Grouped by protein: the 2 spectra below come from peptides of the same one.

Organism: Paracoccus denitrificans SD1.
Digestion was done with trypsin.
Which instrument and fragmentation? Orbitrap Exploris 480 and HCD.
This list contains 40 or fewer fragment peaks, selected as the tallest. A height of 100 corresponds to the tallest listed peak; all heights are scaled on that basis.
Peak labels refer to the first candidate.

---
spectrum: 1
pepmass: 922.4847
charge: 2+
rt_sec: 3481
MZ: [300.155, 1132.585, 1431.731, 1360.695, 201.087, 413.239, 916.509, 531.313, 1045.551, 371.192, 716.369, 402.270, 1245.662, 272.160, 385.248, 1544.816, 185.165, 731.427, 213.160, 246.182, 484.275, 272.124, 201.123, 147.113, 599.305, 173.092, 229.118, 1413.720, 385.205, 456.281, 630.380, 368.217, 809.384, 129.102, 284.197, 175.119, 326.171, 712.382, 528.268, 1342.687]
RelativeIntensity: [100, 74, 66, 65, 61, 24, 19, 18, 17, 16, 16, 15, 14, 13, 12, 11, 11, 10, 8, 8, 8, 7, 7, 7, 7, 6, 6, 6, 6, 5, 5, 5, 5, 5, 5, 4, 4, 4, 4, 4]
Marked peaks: {"147.113": "y1", "246.182": "y2", "402.270": "y4", "531.313": "y5", "630.380": "y6", "731.427": "y7", "916.509": "y9", "1045.551": "y10", "1132.585": "y11", "1245.662": "y12", "1360.695": "y13", "1431.731": "y14", "716.369": "y14^2+", "1544.816": "y15", "201.087": "b2", "300.155": "b3", "413.239": "b4", "484.275": "b5", "599.305": "b6", "712.382": "b7", "129.102": "y1-18", "385.248": "y4-17", "1342.687": "y13-18", "1413.720": "y14-18", "173.092": "a2", "272.160": "a3", "456.281": "a5", "185.165": "internal VI-28", "201.123": "internal LS", "213.160": "internal VI", "229.118": "internal EV", "284.197": "internal VIA", "385.205": "internal VEGV"}
Best candidate: AEVIAN(+0.98)LSEGQTVEGVVK [confident, 99%]

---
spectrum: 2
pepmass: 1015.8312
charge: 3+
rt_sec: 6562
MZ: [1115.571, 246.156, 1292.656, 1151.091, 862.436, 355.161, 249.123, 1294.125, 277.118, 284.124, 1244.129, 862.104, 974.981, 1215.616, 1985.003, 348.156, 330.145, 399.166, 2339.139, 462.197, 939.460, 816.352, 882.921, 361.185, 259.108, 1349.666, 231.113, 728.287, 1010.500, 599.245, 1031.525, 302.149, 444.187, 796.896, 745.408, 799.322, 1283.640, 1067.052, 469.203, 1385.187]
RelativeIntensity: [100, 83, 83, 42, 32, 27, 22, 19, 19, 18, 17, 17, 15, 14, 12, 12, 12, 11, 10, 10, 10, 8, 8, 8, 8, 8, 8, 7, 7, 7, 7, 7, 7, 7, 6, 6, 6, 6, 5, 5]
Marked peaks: {"246.156": "y2", "361.185": "y3", "796.896": "y13^2+", "882.921": "y15^2+", "939.460": "y16^2+", "974.981": "y17^2+", "1031.525": "y18^2+", "1067.052": "y19^2+", "1115.571": "y20^2+", "1151.091": "y21^2+", "1215.616": "y22^2+", "1244.129": "y23^2+", "1292.656": "y24^2+", "1349.666": "y25^2+", "1385.187": "y26^2+", "277.118": "b2", "348.156": "b3", "462.197": "b4", "816.352": "b8", "1283.640": "y24-18^2+", "259.108": "b2-18", "330.145": "b3-18", "444.187": "b4-18", "599.245": "b6-17", "728.287": "b7-17", "799.322": "b8-17", "249.123": "a2", "284.124": "internal PGE", "355.161": "internal PGEA"}
Best candidate: EFANPGEAPAIAIGDEVEVYLDRVEN(+0.98)AR [confident, 99%]

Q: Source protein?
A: 30S ribosomal protein S1 (Pden_3786, A1B8K8).

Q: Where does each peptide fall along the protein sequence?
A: EFANPGEAPAIAIGDEVEVYLDRVENAR (69-96), AEVIANLSEGQTVEGVVK (200-217).

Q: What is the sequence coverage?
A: Together they cover 46 out of 571 residues (8%).